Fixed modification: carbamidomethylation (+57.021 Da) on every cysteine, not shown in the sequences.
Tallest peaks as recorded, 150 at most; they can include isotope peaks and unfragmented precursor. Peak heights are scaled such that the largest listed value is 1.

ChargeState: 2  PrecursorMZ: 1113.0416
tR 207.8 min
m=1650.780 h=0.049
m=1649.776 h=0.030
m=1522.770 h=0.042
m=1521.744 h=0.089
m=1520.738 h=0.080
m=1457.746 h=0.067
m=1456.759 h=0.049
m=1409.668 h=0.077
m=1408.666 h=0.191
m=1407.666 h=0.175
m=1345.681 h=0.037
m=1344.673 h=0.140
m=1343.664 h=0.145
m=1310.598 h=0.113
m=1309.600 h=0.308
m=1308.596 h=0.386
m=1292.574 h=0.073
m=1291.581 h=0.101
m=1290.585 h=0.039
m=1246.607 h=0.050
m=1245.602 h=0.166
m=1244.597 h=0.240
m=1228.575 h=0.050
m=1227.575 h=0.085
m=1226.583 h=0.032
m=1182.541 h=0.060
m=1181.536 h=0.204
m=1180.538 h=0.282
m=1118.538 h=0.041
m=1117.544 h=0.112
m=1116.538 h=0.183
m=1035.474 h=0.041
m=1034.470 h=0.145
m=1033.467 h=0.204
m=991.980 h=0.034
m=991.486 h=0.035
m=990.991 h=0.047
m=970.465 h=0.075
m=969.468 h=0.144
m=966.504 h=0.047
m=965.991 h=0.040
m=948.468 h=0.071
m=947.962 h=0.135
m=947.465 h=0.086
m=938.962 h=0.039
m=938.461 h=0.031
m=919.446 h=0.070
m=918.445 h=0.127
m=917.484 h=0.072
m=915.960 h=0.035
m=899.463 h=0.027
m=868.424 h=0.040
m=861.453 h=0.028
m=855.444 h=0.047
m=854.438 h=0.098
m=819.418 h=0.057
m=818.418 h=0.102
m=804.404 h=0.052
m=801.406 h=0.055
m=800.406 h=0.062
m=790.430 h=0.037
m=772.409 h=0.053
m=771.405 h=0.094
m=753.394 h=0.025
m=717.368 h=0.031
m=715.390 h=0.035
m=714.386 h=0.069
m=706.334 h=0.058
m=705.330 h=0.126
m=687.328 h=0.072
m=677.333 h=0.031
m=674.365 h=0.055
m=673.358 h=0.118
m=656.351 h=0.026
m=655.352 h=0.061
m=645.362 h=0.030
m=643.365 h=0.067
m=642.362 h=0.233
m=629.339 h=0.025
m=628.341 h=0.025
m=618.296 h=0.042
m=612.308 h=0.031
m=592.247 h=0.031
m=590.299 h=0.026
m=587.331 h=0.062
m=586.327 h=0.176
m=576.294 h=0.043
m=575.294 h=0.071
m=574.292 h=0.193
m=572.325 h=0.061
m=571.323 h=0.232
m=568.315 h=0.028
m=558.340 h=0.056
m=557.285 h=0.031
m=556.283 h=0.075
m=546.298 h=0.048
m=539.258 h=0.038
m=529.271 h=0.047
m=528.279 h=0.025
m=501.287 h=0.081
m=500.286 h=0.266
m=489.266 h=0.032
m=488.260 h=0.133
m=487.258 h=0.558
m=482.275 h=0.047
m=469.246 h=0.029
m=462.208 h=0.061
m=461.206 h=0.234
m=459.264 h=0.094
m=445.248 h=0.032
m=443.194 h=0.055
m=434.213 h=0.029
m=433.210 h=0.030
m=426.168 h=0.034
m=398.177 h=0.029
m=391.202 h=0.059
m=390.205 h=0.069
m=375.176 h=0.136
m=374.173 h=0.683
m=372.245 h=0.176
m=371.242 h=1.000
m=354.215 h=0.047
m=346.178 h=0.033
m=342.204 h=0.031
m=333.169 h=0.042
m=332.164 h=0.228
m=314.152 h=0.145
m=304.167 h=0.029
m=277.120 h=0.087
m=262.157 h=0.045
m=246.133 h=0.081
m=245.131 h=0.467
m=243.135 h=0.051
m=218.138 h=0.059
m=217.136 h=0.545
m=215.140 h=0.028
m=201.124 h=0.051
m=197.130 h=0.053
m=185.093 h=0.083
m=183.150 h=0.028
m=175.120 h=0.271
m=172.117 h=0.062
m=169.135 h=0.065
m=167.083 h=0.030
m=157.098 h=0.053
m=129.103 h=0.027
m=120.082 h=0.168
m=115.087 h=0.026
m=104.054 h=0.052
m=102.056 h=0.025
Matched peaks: 102.056 = imm E, 104.054 = imm M, 120.082 = imm F, 157.098 = internal SP-CO, 167.083 = internal SP-H2O, 169.135 = internal PV-CO, 175.120 = y1, 185.093 = internal SP, 197.130 = internal PV, 201.124 = internal LS, 215.140 = internal EL-CO, 217.136 = a2, 218.138 = a2 iso1, 243.135 = internal EL, 245.131 = b2, 246.133 = b2 iso1, 277.120 = internal FE, 304.167 = a3, 314.152 = b3-H2O, 332.164 = b3, 333.169 = b3 iso1, 342.204 = internal ELV, 354.215 = y3-NH3, 371.242 = y3, 372.245 = y3 iso1, 374.173 = internal PFE, 375.176 = internal PFE iso1, 390.205 = internal FEL, 445.248 = internal LSPF, 461.206 = internal SPFE, 462.208 = internal SPFE iso1, 482.275 = y4-H2O, 487.258 = internal PFEL, 488.260 = internal PFEL iso1, 489.266 = internal PFEL iso2, 500.286 = y4, 501.287 = y4 iso1, 571.323 = y5, 572.325 = y5 iso1, 586.327 = internal PFELV, 587.331 = internal PFELV iso1, 642.362 = y6, 643.365 = y6 iso1, 677.333 = a6, 687.328 = b6-H2O, 705.330 = b6, 706.334 = b6 iso1, 714.386 = internal PFELVQ, 715.390 = internal PFELVQ iso1, 753.394 = y7-H2O, 771.405 = y7, 772.409 = y7 iso1, 800.406 = b7-H2O, 801.406 = b7-H2O iso1, 818.418 = b7, 819.418 = b7 iso1, 854.438 = y8-CH4SO, 855.444 = y8-CH4SO iso1, 917.484 = b8, 918.445 = y8, 919.446 = y8 iso1, 938.461 = y16-H2O++, 938.962 = y16-H2O++ iso1, 947.465 = y16++, 947.962 = y16++ iso1, 948.468 = y16++ iso2, 969.468 = y9-CH4SO, 970.465 = y9-CH4SO iso1, 1033.467 = y9, 1034.470 = y9 iso1, 1035.474 = y9 iso2, 1116.538 = y10-CH4SO, 1117.544 = y10-CH4SO iso1, 1118.538 = y10-CH4SO iso2, 1180.538 = y10, 1181.536 = y10 iso1, 1182.541 = y10 iso2, 1244.597 = y11-CH4SO, 1245.602 = y11-CH4SO iso1, 1246.607 = y11-CH4SO iso2, 1290.585 = y11-H2O, 1291.581 = y11-NH3, 1292.574 = y11-NH3 iso1, 1308.596 = y11, 1309.600 = y11 iso1, 1310.598 = y11 iso2, 1343.664 = y12-CH4SO, 1344.673 = y12-CH4SO iso1, 1345.681 = y12-CH4SO iso2, 1407.666 = y12, 1408.666 = y12 iso1, 1409.668 = y12 iso2, 1456.759 = y13-CH4SO, 1520.738 = y13, 1521.744 = y13 iso1
Matches:
1. MLSPFELVQFDM[Oxidation]EAAEPVR (99%)
Modifications: oxidation on M12 | Formula: C99H153N23O31S2 | Calculated monoisotopic mass: 2224.0544 Da | Error: +6.4 ppm | Matched intensity: 83% | Bond coverage: 14 of 18 | Neutral mass: 2224.069 Da

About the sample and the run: Species sampled: Homo sapiens. Recorded for this sample: method: Q Exactive, LC-MS/MS. Protease for the digest: trypsin. The fragmentation method was HCD.